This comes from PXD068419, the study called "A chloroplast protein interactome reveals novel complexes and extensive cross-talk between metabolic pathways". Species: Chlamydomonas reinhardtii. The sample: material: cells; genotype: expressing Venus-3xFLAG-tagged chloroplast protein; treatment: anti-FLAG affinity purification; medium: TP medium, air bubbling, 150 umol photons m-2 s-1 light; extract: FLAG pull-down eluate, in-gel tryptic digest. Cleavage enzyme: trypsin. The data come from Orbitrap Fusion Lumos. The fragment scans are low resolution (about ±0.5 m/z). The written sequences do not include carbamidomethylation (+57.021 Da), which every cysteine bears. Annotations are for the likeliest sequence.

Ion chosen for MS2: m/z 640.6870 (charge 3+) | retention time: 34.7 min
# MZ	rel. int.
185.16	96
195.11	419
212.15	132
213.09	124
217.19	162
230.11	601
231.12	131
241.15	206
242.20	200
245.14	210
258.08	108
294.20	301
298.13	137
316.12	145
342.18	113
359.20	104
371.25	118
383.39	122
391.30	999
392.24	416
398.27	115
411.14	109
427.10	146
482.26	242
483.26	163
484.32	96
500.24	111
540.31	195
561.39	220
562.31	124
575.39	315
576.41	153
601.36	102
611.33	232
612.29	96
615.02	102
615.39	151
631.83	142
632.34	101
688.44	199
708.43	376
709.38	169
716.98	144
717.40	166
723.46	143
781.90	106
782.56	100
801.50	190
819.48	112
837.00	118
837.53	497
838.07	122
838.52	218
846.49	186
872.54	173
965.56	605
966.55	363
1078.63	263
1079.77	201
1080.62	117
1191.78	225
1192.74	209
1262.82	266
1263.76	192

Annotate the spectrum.
294.20 y2 +FK, 391.30 y3 +P, 561.39 y5 +GL, 708.43 y6 +F, 837.53 y7 +E, 965.56 y8 +K, 1078.63 y9 +L, 540.31 y9^2+, 1191.78 y10 +L, 398.27 y10^3+, 1262.82 y11 +A, 631.83 y11^2+, 688.44 y12^2+ +L, 716.98 y13^2+ +G, 230.11 b2 +TQ, 359.20 b3 +E, 819.48 y7-H2O, 212.15 b2-H2O, 342.18 b3-NH3, 709.38 y6 M+1, 966.55 y8 M+1, 1079.77 y9 M+1, 1192.74 y10 M+1, 1263.76 y11 M+1

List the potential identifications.
- TQEEGLALLKEFGLPFK 0.99

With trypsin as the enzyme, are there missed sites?
1 in total, after K10.

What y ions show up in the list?
y2, y3, y5, y6, y7, y8, y9, y10, y11, y12 and y13.